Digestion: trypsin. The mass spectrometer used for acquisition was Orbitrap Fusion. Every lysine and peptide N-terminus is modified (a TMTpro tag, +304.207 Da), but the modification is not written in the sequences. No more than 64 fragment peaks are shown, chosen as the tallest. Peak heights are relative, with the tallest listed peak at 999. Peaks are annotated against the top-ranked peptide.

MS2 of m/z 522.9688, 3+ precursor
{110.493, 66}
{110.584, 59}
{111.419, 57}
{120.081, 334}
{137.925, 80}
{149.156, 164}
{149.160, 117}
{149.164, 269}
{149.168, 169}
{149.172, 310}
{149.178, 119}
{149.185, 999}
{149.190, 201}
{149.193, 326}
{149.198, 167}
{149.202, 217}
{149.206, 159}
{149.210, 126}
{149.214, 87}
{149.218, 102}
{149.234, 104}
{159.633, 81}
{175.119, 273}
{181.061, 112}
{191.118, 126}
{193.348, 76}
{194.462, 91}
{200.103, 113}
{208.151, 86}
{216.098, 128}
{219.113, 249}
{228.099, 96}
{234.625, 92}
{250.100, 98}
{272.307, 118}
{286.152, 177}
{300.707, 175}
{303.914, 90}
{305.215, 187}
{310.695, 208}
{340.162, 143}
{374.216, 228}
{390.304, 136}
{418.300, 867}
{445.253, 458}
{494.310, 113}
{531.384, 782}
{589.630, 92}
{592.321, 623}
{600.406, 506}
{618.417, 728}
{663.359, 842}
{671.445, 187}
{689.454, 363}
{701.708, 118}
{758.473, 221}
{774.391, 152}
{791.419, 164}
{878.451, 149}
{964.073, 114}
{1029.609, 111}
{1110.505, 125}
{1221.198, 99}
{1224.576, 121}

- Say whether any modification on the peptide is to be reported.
  No.

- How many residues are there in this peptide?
  Its length is 12 residues.

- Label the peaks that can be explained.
  175.119 [y(1) +R], 374.216 [y(3) +AQ], 445.253 [y(4) +A], 592.321 [y(5) +F], 663.359 [y(6) +A], 791.419 [y(7) +Q], 878.451 [y(8) +S], 418.300 [b(1) +L], 531.384 [b(2) +L], 618.417 [b(3) +S], 689.454 [b(4) +A], 286.152 [y(2)-NH3], 774.391 [y(7)-NH3], 600.406 [b(3)-H2O], 671.445 [b(4)-H2O], 758.473 [b(5)-H2O], 390.304 [a(1)], 191.118 [int(AF-CO)], 200.103 [int(QA)], 216.098 [int(SQ)], 219.113 [int(AF)], 120.081 [immonium F], 305.215 [cleaved tag]

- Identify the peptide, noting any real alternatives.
  LLSASQAFAAQR (prob. 0.99)

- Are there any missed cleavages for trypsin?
  Missed sites: 0.